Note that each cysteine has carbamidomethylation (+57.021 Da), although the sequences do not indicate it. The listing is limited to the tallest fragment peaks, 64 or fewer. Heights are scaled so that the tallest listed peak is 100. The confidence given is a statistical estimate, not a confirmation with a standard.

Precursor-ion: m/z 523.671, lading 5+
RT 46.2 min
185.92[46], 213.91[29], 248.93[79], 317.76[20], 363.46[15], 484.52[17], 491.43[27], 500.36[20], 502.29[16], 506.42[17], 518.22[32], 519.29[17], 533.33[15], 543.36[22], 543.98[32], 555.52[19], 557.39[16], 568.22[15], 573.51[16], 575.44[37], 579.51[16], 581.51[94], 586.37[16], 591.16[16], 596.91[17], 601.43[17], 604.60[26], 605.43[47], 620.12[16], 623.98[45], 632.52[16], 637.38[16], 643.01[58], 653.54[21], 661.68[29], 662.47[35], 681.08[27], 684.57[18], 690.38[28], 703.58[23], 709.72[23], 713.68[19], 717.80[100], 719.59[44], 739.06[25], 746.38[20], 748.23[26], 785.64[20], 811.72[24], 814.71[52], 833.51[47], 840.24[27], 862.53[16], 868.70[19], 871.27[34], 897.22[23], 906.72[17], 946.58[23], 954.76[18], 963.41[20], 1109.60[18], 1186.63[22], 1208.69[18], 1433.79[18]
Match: VISCDGGGGALGHPKVYINLDKDTK
Certainty: confident, 99%
PTMs: only the fixed ones | Matched intensity: 38% | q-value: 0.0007
Peak labels: y3 = 363.46 | y4 = 491.43 | y6 = 719.59 | y7 = 833.51 | y8 = 946.58 | y9 = 1109.60 | y9^2+ = 555.52 | y10 = 1208.69 | y12 = 1433.79 | y12^2+ = 717.80 | y14^2+ = 814.71 | y15^2+ = 871.27 | y16^2+ = 906.72 | y17^3+ = 623.98 | y18^3+ = 643.01 | y20^3+ = 681.08 | b5 = 575.44 | b6 = 632.52 | b8 = 746.38 | y18-18^2+ = 954.76 | b5-18 or b17^3+ = 557.39

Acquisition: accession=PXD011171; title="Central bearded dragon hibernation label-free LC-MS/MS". The sample originates from Pogona vitticeps. The study profiles transcriptome and proteome changes across the hibernation season in a reptile, the central bearded dragon. Brain, heart and skeletal muscle were taken from three male animals per time point; proteomics compared late hibernation with 2 months post-arousal using label-free quantification. enzyme=trypsin. Acquisition was done on Orbitrap Fusion Lumos. Fragments were measured at unit resolution, so match them within 0.5 m/z.